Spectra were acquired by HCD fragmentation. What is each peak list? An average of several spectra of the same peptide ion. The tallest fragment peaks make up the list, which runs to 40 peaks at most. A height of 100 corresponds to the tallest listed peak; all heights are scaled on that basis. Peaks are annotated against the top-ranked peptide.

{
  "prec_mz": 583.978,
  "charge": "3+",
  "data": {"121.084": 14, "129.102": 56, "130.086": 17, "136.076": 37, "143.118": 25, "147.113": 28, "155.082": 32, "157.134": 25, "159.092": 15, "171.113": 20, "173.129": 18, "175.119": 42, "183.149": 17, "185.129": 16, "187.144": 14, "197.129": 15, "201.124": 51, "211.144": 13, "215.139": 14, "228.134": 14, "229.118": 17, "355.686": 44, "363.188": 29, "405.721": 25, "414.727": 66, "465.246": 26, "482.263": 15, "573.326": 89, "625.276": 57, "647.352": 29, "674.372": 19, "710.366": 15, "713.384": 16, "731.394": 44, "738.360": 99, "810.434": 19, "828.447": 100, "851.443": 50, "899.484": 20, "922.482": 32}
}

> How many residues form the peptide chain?
Its length is 16 residues.

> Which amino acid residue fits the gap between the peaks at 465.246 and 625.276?
Observed difference: 160.030. Matching residue: cysteine (C) with carbamidomethylation. Residue mass: 160.031.

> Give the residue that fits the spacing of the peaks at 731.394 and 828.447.
Spacing 97.053 -> proline (P), residue mass 97.053.

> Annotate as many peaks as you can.
y(1) +K 147.113
y(3) +SE 363.188
y(5) +PL 573.326
y(6) +T 674.372
y(7) +G 731.394
y(8) +P 828.447
y(8) 2+ 414.727
y(9) +A 899.484
b(2) +DI 229.118
b(4) +VH 465.246
b(5) +C[Carbamidomethyl] 625.276
b(6) +L 738.360
b(7) +I 851.443
b(8) +A 922.482
y(1)-H2O 129.102
y(1)-NH3 130.086
y(7)-H2O 713.384
y(8)-H2O 810.434
y(8)-H2O 2+ 405.721
a(2) 201.124
a(6) 710.366
int(PG) 155.082
int(IA-CO) 157.134
int(PL-CO) 183.149
int(IA) 185.129
int(PL) 211.144

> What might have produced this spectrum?
- DIVHC[Carbamidomethyl]LIAPGTPLSEK - 99%